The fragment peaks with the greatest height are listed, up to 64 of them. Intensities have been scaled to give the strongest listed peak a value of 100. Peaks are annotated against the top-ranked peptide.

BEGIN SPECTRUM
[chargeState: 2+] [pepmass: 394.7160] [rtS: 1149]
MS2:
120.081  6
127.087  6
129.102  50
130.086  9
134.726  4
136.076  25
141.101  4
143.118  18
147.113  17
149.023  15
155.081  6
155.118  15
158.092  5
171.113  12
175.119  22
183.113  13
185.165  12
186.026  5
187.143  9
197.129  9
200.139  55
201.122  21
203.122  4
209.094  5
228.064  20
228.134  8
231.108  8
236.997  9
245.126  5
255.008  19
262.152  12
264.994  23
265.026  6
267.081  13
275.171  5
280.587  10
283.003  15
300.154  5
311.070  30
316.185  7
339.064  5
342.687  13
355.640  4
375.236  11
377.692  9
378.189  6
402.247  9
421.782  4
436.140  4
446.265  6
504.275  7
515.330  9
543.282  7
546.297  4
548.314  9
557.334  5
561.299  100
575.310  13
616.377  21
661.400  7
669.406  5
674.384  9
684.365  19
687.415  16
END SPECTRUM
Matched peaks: y1 +R at 175.119; y2 +S at 262.152; y3 +L at 375.236; y4 +E at 504.275; y5 +G at 561.299; y6 +L at 674.384; b2 +NL at 228.134; y1-NH3 at 158.092; y2-NH3 at 245.126; a2 at 200.139; int. LGE at 300.154
Proposed peptide: NLGELSR [99%]
Mods: none
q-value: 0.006
Species: Homo sapiens
Order taken from the database: none

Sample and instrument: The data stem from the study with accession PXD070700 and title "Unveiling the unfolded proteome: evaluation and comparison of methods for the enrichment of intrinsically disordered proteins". The analysed material came from Homo sapiens. The sample: strain: MDA-MB-231; material: cells; health: breast adenocarcinoma; medium: DMEM with 10% fetal bovine serum; extract: perchloric acid extraction (5%). Proteins were subjected to digestion with trypsin. Instrument and fragmentation method: Orbitrap Exploris 240, HCD.